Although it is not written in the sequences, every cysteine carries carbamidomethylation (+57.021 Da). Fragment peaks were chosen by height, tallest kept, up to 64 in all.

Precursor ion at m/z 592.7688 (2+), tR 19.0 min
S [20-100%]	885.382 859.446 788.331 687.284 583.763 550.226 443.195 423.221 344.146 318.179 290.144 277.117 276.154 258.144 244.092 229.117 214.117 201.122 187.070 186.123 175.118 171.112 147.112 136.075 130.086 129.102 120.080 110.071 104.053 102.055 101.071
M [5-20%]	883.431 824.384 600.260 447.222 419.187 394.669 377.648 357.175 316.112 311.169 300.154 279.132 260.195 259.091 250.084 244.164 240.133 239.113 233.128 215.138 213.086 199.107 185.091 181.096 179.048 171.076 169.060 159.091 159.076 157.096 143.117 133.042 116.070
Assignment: EGLPTHMEDR, 0.99
PTMs: none
Molecular formula: C48H77N15O18S
Calculated mass: 1183.5292 Da
Intensity explained: 47%
Backbone bonds with an ion: 8 of 9
Specificity: one end was not made by the enzyme
Order not shown by the fragments: E1-G2
Ion assignments:
mz,ion
175.12,y1
290.14,y2
419.19,y3
550.23,y4
687.28,y5
344.15,y5++
788.33,y6
394.67,y6++
885.38,y7
443.20,y7++
187.07,b2
300.15,b3
169.06,b2-H2O
102.06,a1
159.08,a2
583.76,parent-H2O++
143.12,internal GL-CO
171.11,internal GL
181.10,internal PT-H2O
199.11,internal PT
239.11,internal TH
104.05,Imm-M
110.07,Imm-H

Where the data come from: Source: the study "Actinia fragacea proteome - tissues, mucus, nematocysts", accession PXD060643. Derived from Actinia fragacea. Experimental condition: extract: SDT buffer protein extract, trypsin digest. The protease used was trypsin. MS2 spectra: HCD, acquired on Q Exactive HF.